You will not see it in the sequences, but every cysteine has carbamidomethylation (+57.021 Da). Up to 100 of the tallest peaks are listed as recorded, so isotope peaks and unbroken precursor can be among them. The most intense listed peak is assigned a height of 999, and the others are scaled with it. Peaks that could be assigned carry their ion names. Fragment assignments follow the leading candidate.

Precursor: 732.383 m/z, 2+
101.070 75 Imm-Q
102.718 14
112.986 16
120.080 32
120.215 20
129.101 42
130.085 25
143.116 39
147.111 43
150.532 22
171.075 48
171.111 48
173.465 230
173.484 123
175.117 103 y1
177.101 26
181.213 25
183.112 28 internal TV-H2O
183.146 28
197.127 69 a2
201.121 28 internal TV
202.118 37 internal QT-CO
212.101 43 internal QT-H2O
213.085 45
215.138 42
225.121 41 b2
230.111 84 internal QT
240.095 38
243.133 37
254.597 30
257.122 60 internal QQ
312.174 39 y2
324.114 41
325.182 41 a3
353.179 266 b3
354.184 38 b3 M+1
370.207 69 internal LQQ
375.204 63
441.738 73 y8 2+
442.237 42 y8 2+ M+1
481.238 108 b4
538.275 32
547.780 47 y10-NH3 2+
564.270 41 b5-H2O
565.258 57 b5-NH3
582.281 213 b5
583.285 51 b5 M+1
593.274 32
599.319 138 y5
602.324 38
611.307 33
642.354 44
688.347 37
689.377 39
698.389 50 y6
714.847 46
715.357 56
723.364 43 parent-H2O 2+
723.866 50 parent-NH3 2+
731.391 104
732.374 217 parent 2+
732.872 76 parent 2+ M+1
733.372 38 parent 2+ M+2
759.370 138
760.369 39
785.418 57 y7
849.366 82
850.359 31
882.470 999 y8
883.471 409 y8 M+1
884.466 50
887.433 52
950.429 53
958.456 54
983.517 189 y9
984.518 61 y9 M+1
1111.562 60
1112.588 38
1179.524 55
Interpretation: [-17.0265]-QLQQTPSVSTVHR 99%
Intensity explained: 65% | Backbone bonds with an ion: 9 of 12 | Protein's organism: Labeo rohita | Order not shown by the fragments: Q1-L2, S9-V11

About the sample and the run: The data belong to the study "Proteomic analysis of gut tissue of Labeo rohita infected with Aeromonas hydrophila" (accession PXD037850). The sample analysed here came from Labeo rohita. Conditions of this sample: material: intestine tissue; treatment: vehicle (PBS injection); time: 48 hours post infection. Protease for the digest: trypsin. Fragmentation was carried out by HCD, with Orbitrap Fusion as the instrument.